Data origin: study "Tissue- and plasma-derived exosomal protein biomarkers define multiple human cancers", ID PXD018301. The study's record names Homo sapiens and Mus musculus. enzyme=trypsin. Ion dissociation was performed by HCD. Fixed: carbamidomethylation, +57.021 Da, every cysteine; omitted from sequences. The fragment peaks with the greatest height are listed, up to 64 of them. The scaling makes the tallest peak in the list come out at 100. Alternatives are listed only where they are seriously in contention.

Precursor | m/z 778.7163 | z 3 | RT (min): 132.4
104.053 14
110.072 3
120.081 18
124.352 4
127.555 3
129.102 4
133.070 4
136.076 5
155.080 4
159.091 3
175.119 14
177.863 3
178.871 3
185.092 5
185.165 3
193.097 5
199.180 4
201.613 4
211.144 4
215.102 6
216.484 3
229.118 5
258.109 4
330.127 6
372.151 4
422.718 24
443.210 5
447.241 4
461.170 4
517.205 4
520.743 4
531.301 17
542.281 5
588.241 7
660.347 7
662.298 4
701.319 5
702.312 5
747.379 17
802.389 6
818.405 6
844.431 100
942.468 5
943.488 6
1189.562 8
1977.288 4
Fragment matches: 175.119 [y1 +R], 531.301 [y4 +GLW], 660.347 [y5 +E], 747.379 [y6 +S], 844.431 [y7 +P], 422.718 [y7^2], 1189.562 [y10 +DMV], 258.109 [b3 +EGA], 372.151 [b4 +N], 818.405 [b8], 517.205 [b5-18], 588.241 [b6-18], 701.319 [b7-18], 702.312 [b7-17], 185.092 [PS internal], 215.102 [DV internal], 229.118 [ID internal], 330.127 [DVD internal], 461.170 [DVDM internal], 104.053 [imm(M)], 136.076 [imm(Y)], 159.091 [imm(W)]
Peptide: EGANYALVIDVDMVPSEGLWR, 0.99
Mods: none | Elemental formula: C104H160N26O33S | Calculated monoisotopic mass: 2333.1362 Da | Error: -3.9 ppm | Cleavages seen: 9 of 20 | From protein: Beta-1,4-glucuronyltransferase 1 (B4GAT1, O43505) | Protein positions: 218-238 | Measured neutral mass: 2333.127 Da